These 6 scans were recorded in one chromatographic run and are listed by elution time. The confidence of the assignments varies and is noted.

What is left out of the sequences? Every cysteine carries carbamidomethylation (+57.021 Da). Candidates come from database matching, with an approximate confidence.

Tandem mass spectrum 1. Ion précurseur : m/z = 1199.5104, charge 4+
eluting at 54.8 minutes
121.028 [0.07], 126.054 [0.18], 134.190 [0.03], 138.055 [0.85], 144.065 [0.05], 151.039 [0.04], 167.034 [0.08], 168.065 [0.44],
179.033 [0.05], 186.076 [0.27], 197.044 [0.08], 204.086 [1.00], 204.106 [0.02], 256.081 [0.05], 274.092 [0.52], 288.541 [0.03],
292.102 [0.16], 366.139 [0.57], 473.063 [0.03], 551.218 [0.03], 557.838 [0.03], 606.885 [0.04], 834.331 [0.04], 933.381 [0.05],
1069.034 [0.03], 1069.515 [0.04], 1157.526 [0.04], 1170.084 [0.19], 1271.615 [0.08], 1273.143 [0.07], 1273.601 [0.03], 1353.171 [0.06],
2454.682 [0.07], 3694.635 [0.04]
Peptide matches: unidentified

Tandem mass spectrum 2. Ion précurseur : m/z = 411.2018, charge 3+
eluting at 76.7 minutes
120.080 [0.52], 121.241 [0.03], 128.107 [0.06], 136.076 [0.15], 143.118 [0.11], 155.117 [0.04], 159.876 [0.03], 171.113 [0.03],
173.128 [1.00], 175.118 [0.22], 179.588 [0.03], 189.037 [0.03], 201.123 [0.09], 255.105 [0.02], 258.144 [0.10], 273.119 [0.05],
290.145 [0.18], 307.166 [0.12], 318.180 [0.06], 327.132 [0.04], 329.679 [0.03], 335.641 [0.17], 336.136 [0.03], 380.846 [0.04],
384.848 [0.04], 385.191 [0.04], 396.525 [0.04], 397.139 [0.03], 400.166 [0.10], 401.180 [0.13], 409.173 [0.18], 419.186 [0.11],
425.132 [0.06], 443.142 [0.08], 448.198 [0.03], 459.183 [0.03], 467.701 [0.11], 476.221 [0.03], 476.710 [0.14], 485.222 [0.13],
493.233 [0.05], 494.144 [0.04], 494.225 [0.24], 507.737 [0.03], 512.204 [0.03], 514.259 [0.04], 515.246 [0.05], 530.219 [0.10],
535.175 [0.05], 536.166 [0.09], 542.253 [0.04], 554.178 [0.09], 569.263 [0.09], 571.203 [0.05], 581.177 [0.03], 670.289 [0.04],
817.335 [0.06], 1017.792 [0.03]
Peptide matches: no peptide assigned

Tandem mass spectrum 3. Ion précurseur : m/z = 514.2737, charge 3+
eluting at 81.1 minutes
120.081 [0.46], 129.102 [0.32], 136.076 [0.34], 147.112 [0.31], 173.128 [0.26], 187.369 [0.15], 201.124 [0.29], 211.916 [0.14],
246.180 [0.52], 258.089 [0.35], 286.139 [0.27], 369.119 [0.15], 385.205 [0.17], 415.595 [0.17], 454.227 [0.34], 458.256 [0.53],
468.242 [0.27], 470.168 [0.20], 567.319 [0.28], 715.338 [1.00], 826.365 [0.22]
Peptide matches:
* LGDVISIQPCPDVK (highly likely)
Peak annotations:
147.112  y1
246.180  y2
458.256  y4
715.338  y6
286.139  b3
385.205  b4
129.102  y1-H2O
826.365  y7-NH3
173.128  internal IS-CO
201.124  internal IS
258.089  internal PC
470.168  internal PCPD

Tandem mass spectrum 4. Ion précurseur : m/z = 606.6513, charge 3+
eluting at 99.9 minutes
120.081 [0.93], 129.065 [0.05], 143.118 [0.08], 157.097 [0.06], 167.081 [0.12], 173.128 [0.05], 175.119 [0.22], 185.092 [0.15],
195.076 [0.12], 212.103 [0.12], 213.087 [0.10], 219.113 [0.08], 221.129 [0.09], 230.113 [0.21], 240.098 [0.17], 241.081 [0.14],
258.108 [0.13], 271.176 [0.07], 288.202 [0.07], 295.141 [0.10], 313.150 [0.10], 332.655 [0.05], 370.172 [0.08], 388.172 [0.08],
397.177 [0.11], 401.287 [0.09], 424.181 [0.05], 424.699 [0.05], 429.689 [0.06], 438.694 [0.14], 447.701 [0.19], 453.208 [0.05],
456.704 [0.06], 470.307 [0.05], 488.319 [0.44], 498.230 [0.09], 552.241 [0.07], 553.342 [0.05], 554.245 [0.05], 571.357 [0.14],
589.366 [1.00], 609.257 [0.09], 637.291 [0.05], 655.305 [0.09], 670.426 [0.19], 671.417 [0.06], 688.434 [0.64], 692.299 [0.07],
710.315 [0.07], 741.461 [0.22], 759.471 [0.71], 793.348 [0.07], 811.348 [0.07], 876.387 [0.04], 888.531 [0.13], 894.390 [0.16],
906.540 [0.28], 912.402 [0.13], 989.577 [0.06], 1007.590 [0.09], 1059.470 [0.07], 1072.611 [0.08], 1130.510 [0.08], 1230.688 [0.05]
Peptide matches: not identified

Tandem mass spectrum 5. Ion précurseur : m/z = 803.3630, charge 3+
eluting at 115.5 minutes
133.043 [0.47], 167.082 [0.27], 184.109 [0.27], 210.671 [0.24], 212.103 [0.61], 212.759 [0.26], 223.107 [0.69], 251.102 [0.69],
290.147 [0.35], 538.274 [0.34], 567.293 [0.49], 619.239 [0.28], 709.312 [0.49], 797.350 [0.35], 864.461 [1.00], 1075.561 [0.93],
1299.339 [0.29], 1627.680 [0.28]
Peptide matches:
* SYLSMVGSCCTSPNPTVCFLK (about even)
Peak annotations:
567.293  y4
864.461  y7
1075.561  y9
251.102  b2
223.107  a2
797.350  p-H2O(3+)
212.103  internal PN
133.043  imm. C(cam)

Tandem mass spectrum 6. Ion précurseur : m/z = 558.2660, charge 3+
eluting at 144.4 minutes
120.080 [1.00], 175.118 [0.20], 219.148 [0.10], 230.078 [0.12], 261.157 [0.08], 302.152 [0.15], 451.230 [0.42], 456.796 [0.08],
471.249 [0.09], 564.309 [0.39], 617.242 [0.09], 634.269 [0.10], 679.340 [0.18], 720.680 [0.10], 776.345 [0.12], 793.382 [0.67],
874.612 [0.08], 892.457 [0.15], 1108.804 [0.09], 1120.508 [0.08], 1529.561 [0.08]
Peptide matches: no reliable match

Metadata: The sample comes from Homo sapiens. Conditioned media (48 h supplement-free culture or L-PRF), 3 kDa ultrafiltration, BCA assay, 10 µg protein trypsin digested; 0.5 µg peptides on Ultimate 3000 nano-LC with Orbitrap Exploris 480, label-free quantitation. Sample conditions: material: L-PRF conditioned medium; extract: conditioned medium, 3 kDa ultrafiltration. The proteins were cleaved with trypsin. The fragments were produced by HCD.